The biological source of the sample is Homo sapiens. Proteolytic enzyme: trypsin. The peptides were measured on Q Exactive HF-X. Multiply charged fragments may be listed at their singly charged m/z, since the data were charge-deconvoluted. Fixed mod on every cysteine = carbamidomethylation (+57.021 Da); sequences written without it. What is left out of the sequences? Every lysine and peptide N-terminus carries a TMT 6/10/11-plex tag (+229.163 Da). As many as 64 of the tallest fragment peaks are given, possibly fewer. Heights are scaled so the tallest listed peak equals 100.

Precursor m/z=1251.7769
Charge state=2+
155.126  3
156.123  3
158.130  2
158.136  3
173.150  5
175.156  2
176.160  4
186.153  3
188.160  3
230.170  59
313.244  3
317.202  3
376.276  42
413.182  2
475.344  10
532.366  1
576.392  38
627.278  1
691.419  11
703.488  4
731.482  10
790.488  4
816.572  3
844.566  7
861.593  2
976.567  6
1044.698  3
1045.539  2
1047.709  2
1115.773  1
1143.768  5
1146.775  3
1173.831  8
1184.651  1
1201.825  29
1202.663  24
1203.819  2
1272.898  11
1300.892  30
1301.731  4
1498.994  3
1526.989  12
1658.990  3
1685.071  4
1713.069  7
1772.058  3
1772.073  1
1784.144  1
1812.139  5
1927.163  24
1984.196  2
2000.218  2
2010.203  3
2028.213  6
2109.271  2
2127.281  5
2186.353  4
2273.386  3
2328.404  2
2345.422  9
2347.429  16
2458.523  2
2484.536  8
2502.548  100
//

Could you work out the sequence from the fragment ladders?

The precursor is at m/z 1251.7769, its charge is 2+, and its neutral mass is 2501.539 Da.

y ladder as read from the C-terminus, with water plus a proton (19.018) as the base:
y1 376.276: +357.258 = K(+229.16)
y2 475.344: +99.068 = V
y3 576.392: +101.048 = T
y4 691.419: +115.027 = D
y5 790.488: +99.069 = V
y6 976.567: +186.079 = W
y8 1202.663: +226.096 = possibly E + P
y9 1301.731: +99.068 = V
y10 1658.990: +357.259 = K(+229.16)
y11 1772.073: +113.083 = L/I
y13 2186.353: +414.280 = possibly G + K(+229.16)
What is left from the last y ion to MH+: 316.19 = S with the terminal +229.16

b ladder (N-terminus first), start = proton (1.007):
b1 317.202: +316.195 = S with the terminal +229.16
b3 731.482: +414.280 = possibly G + K(+229.16)
b4 844.566: +113.084 = L/I
b5 1201.825: +357.259 = K(+229.16)
b6 1300.892: +99.067 = V
b8 1526.989: +226.097 = possibly E + P
b9 1713.069: +186.080 = W
b10 1812.139: +99.070 = V
b11 1927.163: +115.024 = D
b12 2028.213: +101.050 = T
b13 2127.281: +99.068 = V
The gap from the last b ion to the whole peptide (MH+, less water) is 357.25, which corresponds to K(+229.16)

What the steps support is S<414.280>LKV<226.097>WVDTVK; they leave the rest open. L stands for leucine or isoleucine, which have the same mass.

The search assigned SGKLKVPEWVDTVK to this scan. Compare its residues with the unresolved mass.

- GK(tmt): calculated 414.279, observed 414.280
- PE: calculated 226.095, observed 226.097
Its calculated mass is 2501.539 Da, and the precursor gives 2501.539.

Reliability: 0.99
Assigned peaks:
- y1, 376.276
- y2, 475.344
- y3, 576.392
- y4, 691.419
- y5, 790.488
- y6, 976.567
- y8, 1202.663
- y9, 1301.731
- y10, 1658.990
- y11, 1772.073
- y13, 2186.353
- b1, 317.202
- b3, 731.482
- b4, 844.566
- b5, 1201.825
- b6, 1300.892
- b8, 1526.989
- b9, 1713.069
- b10, 1812.139
- b11, 1927.163
- b12, 2028.213
- b13, 2127.281
- y8-H2O, 1184.651
- b12-H2O, 2010.203
- b13-H2O, 2109.271
- a3, 703.488
- a4, 816.572
- a5, 1173.831
- a6, 1272.898
- a8, 1498.994
- a9, 1685.071
- a10, 1784.144
- a12, 2000.218
- precursor, 2502.548
- int. PEW, 413.182
- int. PEWVD, 627.278
- cleaved tag, 230.170